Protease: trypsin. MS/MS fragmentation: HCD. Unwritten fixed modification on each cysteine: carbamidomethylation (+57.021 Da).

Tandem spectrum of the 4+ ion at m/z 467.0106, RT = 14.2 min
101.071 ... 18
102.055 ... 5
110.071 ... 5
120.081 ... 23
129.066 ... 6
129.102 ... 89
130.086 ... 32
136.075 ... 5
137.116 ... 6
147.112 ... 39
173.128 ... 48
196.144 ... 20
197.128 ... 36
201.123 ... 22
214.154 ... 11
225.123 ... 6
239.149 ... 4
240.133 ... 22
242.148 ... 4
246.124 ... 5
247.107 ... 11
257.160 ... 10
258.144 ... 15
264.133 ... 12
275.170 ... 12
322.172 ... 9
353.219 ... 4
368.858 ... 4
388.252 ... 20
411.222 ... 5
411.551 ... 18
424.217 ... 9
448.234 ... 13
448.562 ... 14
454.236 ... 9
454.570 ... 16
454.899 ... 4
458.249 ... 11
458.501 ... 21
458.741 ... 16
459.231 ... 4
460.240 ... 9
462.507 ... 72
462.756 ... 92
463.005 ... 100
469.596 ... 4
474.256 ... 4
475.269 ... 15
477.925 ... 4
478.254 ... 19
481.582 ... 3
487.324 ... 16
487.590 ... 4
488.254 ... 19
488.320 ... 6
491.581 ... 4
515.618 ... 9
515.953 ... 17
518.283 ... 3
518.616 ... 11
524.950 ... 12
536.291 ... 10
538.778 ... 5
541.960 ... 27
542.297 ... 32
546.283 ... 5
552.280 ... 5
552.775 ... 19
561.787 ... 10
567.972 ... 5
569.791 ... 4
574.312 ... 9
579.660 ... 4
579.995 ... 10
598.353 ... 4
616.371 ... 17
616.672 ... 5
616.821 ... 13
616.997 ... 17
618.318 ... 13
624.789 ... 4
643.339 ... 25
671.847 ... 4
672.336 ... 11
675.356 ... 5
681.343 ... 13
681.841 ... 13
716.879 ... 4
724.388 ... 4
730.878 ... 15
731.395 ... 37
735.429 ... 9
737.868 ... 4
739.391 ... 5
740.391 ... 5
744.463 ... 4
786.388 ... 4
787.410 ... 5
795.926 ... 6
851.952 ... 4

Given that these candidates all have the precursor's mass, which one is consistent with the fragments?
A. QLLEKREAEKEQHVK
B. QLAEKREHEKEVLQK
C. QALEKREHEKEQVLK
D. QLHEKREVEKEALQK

Option B. Matches (b and y ions) = 4 for A, 14 for B, 8 for C and 8 for D.

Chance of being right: 0.99
Annotation: y1 = 147.11; y2 = 275.17; y3 = 388.25; y4 = 487.32; y5 = 616.37; y6 = 744.46; y11+++ = 475.27; y12+++ = 518.28; y13+++ = 541.96; y14+++ = 579.66; b2 = 242.15; b11+++ = 460.24; b12++ = 739.39; b13++ = 795.93; y1-H2O = 129.10; y1-NH3 = 130.09; y2-H2O = 257.16; y2-NH3 = 258.14; y5-H2O = 598.35; y9-NH3++ = 561.79; b2-NH3 = 225.12; b4-H2O = 424.22; b8-NH3++ = 488.25; b9-H2O++ = 552.28; b9-NH3++ = 552.78; b10-NH3++ = 616.82; b11-NH3++ = 681.34; b12-NH3++ = 730.88; b13-NH3++ = 787.41; a1 = 101.07; a2 = 214.15; prec-H2O++++ = 462.51; prec-NH3++++ = 462.76; Imm-E = 102.06; Imm-H = 110.07; prec-NH3++++ iso1 = 463.01; y13+++ iso1 = 542.30; b11-NH3++ iso1 = 681.84